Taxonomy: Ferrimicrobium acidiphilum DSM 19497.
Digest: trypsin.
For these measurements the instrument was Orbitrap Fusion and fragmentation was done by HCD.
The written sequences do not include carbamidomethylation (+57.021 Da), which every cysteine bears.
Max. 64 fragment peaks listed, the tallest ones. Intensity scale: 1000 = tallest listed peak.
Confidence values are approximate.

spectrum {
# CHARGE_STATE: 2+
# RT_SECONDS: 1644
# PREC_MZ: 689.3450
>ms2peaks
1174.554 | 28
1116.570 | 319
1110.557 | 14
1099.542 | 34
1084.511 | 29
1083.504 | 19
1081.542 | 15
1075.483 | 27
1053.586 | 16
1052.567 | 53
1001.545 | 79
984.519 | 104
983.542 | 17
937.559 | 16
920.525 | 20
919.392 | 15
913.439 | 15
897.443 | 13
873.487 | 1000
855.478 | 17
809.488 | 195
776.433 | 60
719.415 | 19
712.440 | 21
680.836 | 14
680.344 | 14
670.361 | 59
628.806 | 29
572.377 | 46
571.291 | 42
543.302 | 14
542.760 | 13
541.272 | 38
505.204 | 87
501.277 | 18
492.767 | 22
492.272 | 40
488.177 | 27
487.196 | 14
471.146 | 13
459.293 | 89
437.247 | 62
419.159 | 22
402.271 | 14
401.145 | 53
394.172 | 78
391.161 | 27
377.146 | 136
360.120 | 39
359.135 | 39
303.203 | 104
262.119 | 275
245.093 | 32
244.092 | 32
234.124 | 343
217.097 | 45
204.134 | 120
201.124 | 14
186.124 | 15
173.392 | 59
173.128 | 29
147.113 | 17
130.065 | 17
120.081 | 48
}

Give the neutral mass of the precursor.
Neutral mass: 1376.675 Da; formula: (m/z − 1.00728) × 2.

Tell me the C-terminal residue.
K = lysine.

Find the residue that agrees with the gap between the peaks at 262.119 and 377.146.
Observed difference: 115.027. Matching residue: aspartate (D). Residue mass: 115.027.

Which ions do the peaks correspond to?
{"120.081": "F immonium", "147.113": "y1", "186.124": "y2-H2O", "204.134": "y2", "234.124": "a2", "244.092": "internal DQ", "245.093": "b2-NH3", "262.119": "b2", "303.203": "y3", "359.135": "b3-H2O", "360.120": "b3-NH3", "377.146": "b3", "391.161": "internal FDQ", "402.271": "y4", "437.247": "y9 2+", "459.293": "y5", "487.196": "b4-H2O", "488.177": "b4-NH3", "492.767": "y10-NH3 2+", "501.277": "y10 2+", "505.204": "b4", "571.291": "internal PGM(ox)IGV", "572.377": "y6", "680.344": "precursor-H2O 2+", "680.836": "precursor-NH3 2+", "712.440": "y8-CH4SO", "719.415": "y7", "776.433": "y8", "809.488": "y9-CH4SO", "873.487": "y9", "919.392": "b8", "984.519": "y10-NH3", "1001.545": "y10", "1052.567": "y11-CH4SO", "1075.483": "b10", "1099.542": "y11-NH3", "1110.557": "b11-CH4SO", "1116.570": "y11", "1174.554": "b11"}

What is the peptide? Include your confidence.
- NFDQPGM(ox)IGVVGK	secure